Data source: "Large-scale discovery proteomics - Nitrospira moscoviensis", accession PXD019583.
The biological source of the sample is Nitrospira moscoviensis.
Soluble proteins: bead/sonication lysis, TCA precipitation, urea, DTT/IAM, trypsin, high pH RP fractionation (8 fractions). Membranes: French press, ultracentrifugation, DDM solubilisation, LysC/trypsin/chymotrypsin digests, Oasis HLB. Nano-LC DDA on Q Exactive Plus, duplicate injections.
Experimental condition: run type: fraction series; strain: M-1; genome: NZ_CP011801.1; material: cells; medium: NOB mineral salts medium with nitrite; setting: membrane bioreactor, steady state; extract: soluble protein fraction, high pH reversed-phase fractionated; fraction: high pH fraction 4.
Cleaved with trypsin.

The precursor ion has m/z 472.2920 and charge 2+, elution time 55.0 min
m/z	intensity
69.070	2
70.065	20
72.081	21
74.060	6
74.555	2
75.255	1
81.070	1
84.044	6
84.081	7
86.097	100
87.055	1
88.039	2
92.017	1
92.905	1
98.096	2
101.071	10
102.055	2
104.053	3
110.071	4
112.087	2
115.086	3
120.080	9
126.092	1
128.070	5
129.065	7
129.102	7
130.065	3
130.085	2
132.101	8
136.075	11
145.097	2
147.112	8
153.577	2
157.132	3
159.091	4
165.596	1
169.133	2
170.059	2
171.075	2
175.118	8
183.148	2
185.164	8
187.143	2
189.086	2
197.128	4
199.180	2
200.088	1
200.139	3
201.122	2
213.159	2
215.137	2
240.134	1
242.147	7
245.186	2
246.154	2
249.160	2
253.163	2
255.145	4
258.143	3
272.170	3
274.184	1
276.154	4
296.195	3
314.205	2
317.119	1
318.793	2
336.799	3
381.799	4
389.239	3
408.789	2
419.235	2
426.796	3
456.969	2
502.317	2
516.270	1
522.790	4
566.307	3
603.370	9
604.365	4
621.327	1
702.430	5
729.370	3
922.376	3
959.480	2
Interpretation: GALVTLLEK - 0.99
Formula: C43H78N10O13; Precursor mass error: -5.9 ppm; Bond coverage: 7 of 8; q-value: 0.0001; Protein: Acetoacetate metabolism regulatory protein AtoC (atoC, A0A0K2GGS6); Residues: 18-26; Protein's organism: Nitrospira moscoviensis
Peak annotations:
72.081,imm(V)
74.060,imm(T)
84.044,imm(E-H2O)
84.081,imm(K-NH3)
86.097,imm(L/I)
101.071,a2
102.055,imm(E)
129.065,b2
129.102,y1-H2O
130.085,y1-NH3
147.112,y1
185.164,internal LV-CO
187.143,internal TL-CO
197.128,internal TL-H2O
201.122,internal VT
213.159,internal LV
215.137,internal TL
242.147,b3
258.143,y2-H2O
276.154,y2
296.195,internal LVT-H2O
314.205,internal LVT
389.239,y3
502.317,y4
603.370,y5
702.430,y6